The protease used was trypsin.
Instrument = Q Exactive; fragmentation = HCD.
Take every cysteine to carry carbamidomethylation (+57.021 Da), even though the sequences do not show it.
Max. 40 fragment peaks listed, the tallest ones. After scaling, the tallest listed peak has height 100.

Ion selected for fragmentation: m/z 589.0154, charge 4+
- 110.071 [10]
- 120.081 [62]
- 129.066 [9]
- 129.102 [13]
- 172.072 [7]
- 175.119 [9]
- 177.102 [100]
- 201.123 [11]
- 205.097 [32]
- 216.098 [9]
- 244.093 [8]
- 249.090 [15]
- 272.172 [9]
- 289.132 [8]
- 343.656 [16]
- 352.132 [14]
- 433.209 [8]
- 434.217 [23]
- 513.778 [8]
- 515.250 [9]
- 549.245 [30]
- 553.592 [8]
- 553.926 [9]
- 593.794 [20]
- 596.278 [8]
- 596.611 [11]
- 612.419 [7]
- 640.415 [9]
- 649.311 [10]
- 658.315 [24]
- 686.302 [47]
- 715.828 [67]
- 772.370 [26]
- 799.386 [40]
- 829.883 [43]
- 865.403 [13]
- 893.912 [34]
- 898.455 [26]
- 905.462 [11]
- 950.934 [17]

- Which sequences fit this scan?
  - GFM[Oxidation]TNGADIDECKVIHDVCR [0.99]

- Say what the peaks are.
  y1: 175.119
y3: 434.217
y4: 549.245
y5: 686.302
y5^2: 343.656
y6: 799.386
y7: 898.455
y8^2: 513.778
y9^2: 593.794
y10^2: 658.315
y11^2: 715.828
y12^2: 772.370
y12^3: 515.250
y13^2: 829.883
y13^3: 553.592
y14^2: 865.403
y15^2: 893.912
y15^3: 596.278
y16^2: 950.934
b2: 205.097
b3: 352.132
y10-H2O^2: 649.311
a2: 177.102
internal GA: 129.066
internal NG: 172.072
internal TN: 216.098
internal GAD: 244.093
internal M[Oxidation]T: 249.090
internal CK: 289.132
imm. H: 110.071
imm. F: 120.081
y13^3+i: 553.926
y15^3+i: 596.611

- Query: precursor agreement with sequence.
  We calculate m/z 589.0147, so the error is +1.2 ppm.

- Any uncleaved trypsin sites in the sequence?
  1, C-terminal to K13.

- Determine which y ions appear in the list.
  y1, y3, y4, y5, y6, y7, y8, y9, y10, y11, y12, y13, y14, y15 and y16.

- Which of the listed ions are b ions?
  b2 and b3.